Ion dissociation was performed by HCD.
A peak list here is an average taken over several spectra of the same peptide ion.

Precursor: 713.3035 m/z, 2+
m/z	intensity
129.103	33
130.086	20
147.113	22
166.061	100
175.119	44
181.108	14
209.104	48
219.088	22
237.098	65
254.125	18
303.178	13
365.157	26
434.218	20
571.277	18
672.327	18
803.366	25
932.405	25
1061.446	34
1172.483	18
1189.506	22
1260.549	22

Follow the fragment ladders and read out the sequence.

Precursor at m/z 713.3035 and 2+, hence neutral mass 1424.592 Da.

The y series is read from the C-terminus and starts from water plus a proton (19.018):
y1 175.119: +156.101 = R
y2 303.178: +128.059 = Q
y3 434.218: +131.040 = M
y4 571.277: +137.059 = H
y5 672.327: +101.050 = T
y6 803.366: +131.039 = M
y7 932.405: +129.039 = E
y8 1061.446: +129.041 = E
y9 1189.506: +128.060 = Q
y10 1260.549: +71.043 = A
Delta (MH+ - last y): 165.05 = H with the terminal +27.99

b ions in order from the N-terminus, measured from a proton (1.007):
b1 166.061: +165.054 = H with the terminal +27.99
b2 237.098: +71.037 = A
b3 365.157: +128.059 = Q

The spectrum matches (fo)-HAQEEMTHMQR, whose calculated mass is 1424.593 Da.

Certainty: very strong
Fragment annotation: b1 at 166.061, y1 at 175.119, a2 at 209.104, b2-H2O at 219.088, b2 at 237.098, y2 at 303.178, b3 at 365.157, y3 at 434.218, y4 at 571.277, y5 at 672.327, y6 at 803.366, y7 at 932.405, y8 at 1061.446, y9-NH3 at 1172.483, y9 at 1189.506, y10 at 1260.549